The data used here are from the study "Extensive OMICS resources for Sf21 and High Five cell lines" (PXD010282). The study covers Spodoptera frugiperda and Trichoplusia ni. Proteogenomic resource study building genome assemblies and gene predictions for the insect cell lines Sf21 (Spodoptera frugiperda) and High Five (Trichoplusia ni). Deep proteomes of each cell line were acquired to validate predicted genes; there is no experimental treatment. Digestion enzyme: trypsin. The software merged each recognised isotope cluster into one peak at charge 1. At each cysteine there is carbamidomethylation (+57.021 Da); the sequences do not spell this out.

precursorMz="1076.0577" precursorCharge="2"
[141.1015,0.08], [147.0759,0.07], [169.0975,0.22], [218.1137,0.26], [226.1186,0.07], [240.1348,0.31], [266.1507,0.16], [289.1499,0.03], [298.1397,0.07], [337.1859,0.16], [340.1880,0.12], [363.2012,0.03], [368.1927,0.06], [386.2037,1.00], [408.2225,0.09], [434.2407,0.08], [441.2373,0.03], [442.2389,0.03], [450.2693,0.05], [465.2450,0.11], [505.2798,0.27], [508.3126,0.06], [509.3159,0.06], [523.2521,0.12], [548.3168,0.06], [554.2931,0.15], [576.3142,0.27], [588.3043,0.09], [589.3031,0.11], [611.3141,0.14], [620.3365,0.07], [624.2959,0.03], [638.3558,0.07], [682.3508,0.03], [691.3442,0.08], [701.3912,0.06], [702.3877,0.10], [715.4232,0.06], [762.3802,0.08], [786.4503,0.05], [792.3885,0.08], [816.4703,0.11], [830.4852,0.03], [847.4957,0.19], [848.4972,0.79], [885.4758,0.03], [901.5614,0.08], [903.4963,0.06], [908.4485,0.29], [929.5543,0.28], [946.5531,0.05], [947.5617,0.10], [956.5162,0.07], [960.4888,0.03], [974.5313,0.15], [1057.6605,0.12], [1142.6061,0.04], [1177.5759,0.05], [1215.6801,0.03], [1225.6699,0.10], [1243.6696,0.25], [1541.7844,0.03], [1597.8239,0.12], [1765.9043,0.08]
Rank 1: APPAPAAPLSTPATPEAGPAPAAQ (almost certain)
Mods: none
Molecular formula: C96H151N25O31
Monoisotopic mass: 2150.1008 Da
Intensity explained: 61%
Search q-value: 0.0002
From protein: Kelch-like protein diablo (LOC113493712, A0A7E5VGR5)
Species: Trichoplusia ni
Observed mass: 2150.101 Da
Order not shown by the fragments: A1-P2, P8-L9, S10-T11, P12-T14, P15-E16, P19-A20
Assigned peaks:
147.0759 → y1
218.1137 → y2
289.1499 → y3
386.2037 → y4
554.2931 → y6
611.3141 → y7
682.3508 → y8
908.4485 → y10
1177.5759 → y13
169.0975 → b2
266.1507 → b3
337.1859 → b4
434.2407 → b5
505.2798 → b6
576.3142 → b7
786.4503 → b9
974.5313 → b11
1243.6696 → b14
1597.8239 → b18
1765.9043 → b20
368.1927 → y4-H2O
956.5162 → b11-H2O
1225.6699 → b14-H2O
141.1015 → a2
548.3168 → a7
1215.6801 → a14
226.1186 → internal AGP
240.1348 → internal APA
298.1397 → internal PEA
363.2012 → internal PPAP
408.2225 → internal PAPAA
450.2693 → internal PAAPL
523.2521 → internal PEAGPA